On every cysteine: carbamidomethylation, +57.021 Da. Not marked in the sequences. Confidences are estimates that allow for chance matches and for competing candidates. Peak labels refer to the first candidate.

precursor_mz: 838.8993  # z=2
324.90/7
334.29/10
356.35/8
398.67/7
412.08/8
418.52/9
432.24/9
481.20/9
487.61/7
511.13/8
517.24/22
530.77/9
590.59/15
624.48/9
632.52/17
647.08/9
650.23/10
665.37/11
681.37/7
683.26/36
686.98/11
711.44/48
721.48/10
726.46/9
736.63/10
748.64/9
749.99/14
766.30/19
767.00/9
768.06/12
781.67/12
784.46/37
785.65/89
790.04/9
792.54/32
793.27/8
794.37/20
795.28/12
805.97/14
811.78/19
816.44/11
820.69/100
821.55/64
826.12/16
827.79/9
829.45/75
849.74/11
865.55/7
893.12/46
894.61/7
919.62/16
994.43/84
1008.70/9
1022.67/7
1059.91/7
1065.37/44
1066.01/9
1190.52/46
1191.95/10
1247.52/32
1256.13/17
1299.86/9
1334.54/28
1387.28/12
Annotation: 517.24 y4 | 994.43 y8 | 1190.52 y10 | 1247.52 y11 | 624.48 y11²⁺ | 1334.54 y12 | 711.44 y13²⁺ | 768.06 y14²⁺ | 683.26 b8 | 784.46 b9 | 412.08 b5-H2O | 665.37 b8-H2O | 766.30 b9-H2O | 829.45 precursor-H2O²⁺
Call: AALSSGPVTTCDINDR (secure)
Precursor mass error: +0.3 ppm | Observed mass: 1675.784 Da | Stretches of unproven order: P7-V8, T10-D12, I13-R16

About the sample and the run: Species sampled: Verticillium longisporum. Conditions of this sample: strain: Vl43; material: culture supernatant (exoproteome); medium: simulated xylem medium; time: 4 days in test medium after 4 days pre-culture. Digestion of the proteins employed trypsin. Spectra were recorded on LTQ Orbitrap Velos using CID fragmentation. Fragment tolerance: 0.5 m/z.